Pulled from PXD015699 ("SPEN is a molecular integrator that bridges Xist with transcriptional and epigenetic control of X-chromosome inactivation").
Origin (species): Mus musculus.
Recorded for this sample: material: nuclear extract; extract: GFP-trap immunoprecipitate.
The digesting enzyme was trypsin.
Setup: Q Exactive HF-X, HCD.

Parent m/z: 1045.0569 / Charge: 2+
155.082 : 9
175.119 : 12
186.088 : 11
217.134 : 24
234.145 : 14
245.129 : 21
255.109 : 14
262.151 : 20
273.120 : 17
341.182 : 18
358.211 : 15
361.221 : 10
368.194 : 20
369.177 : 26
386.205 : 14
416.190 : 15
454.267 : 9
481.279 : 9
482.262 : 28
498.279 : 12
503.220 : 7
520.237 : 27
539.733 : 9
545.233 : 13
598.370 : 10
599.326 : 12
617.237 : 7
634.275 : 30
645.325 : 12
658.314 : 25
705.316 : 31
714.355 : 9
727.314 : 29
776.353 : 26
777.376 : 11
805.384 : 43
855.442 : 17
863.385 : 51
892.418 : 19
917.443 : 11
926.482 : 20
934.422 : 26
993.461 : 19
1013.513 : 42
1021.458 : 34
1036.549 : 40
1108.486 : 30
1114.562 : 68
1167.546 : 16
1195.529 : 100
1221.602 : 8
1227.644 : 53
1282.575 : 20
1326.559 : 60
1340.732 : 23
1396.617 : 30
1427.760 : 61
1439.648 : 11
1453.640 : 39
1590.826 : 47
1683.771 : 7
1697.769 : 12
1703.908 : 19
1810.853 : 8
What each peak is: 175.12: y1, 186.09: b2, 255.11: b3-H2O, 262.15: y2, 273.12: b3, 358.21: a4, 361.22: y3, 368.19: b4-H2O, 369.18: b4-NH3, 386.21: b4, 481.28: b5-H2O, 482.26: b5-NH3, 498.28: y4, 599.33: y5, 645.33: b6-NH3, 855.44: y7, 926.48: y8, 1013.51: y9, 1036.55: p-NH3++, 1114.56: y10, 1227.64: y11, 1340.73: y12, 1427.76: y13, 1590.83: y14, 1703.91: y15
Candidate: QGSILYSLLTSAQQTHVSR [confident, 99%]
Modified residues: none
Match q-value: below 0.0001
Protein: Nuclear receptor subfamily 0 group B member 1 (Nr0b1, Q61066)
Taxon: Mus musculus
Observed mass: 2088.099 Da